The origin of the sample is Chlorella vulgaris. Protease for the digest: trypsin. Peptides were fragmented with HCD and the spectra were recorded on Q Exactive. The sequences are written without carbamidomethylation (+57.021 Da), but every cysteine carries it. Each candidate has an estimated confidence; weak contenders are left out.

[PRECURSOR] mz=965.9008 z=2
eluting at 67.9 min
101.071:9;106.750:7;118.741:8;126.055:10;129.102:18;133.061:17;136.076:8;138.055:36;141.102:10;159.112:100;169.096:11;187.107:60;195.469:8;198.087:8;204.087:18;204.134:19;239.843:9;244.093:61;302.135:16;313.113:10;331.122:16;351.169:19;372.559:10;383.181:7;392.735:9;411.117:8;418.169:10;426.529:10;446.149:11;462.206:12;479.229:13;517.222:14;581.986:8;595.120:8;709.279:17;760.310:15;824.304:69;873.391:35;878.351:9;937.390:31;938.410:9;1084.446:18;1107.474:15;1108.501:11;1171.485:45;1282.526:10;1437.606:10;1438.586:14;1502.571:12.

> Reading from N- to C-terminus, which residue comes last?
The residue is lysine (K).

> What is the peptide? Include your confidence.
SVDQSDQSFLDDDQM(+15.99)GK (secure, 99%)

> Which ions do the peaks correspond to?
Q immonium 101.071, y1-H2O 129.102, a2 159.112, b2-H2O 169.096, b2 187.107, y2 204.134, int DQ 244.093, b3 302.135, int DQS-H2O 313.113, int DQS 331.122, y3 351.169, int DQSD 446.149, y4-NH3 462.206, y4 479.229, b5 517.222, y6 709.279, b7 760.310, y7 824.304, y8-CH4SO 873.391, y8 937.390, y9 1084.446, b10 1107.474, y10 1171.485, y11-NH3 1282.526, y13-CH4SO 1437.606

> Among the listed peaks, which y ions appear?
y2, y3, y4, y6, y7, y8, y9 and y10.

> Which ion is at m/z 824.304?
m/z 824.304 is due to y7, that is, the last 7 residues (DDDQMGK), charge 1+.

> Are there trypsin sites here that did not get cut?
The peptide contains none.

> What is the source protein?
Ferredoxin (D9Q98_004942, A0A9D4YWN5), residues 86 to 102.